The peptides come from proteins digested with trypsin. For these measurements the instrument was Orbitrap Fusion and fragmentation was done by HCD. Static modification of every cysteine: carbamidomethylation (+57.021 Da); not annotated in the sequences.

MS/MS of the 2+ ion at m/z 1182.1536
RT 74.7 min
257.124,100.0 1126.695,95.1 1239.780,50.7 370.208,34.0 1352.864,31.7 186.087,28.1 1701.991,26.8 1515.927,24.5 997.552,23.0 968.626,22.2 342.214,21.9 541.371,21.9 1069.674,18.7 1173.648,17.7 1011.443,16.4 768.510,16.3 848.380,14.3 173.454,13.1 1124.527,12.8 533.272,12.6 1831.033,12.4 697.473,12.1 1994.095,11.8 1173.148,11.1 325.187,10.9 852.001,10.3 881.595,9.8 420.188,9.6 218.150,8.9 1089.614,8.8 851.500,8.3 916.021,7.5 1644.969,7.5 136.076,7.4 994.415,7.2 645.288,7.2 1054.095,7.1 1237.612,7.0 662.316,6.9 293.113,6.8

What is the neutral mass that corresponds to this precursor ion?
With 1.00728 as the proton mass, (m/z − 1.00728) × 2 = 2362.293 Da.

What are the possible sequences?
ANAIYEGEYLLGTSIARPLIAK
Estimated probability: 99%

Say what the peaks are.
136.076: imm. Y, 186.087: b2, 218.150: y2, 257.124: b3, 293.113: internal YE, 342.214: a4, 370.208: b4, 533.272: b5, 541.371: y5, 645.288: b6-NH3, 662.316: b6, 697.473: y6, 768.510: y7, 848.380: b8, 851.500: y16 2+, 852.001: y16 2+ M+1, 881.595: y8, 916.021: y17 2+, 968.626: y9, 994.415: b9-NH3, 997.552: y18 2+, 1011.443: b9, 1054.095: y19 2+, 1069.674: y10, 1089.614: y20 2+, 1124.527: b10, 1126.695: y11, 1173.148: precursor-H2O 2+, 1173.648: precursor-NH3 2+, 1237.612: b11, 1239.780: y12, 1352.864: y13, 1515.927: y14, 1644.969: y15, 1701.991: y16, 1831.033: y17, 1994.095: y18

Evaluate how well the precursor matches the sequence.
The error is +1.3 ppm, given a calculated m/z of 1182.1521.

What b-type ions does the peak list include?
b2, b3, b4, b5, b6, b8, b9, b10 and b11.

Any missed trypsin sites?
Zero missed sites.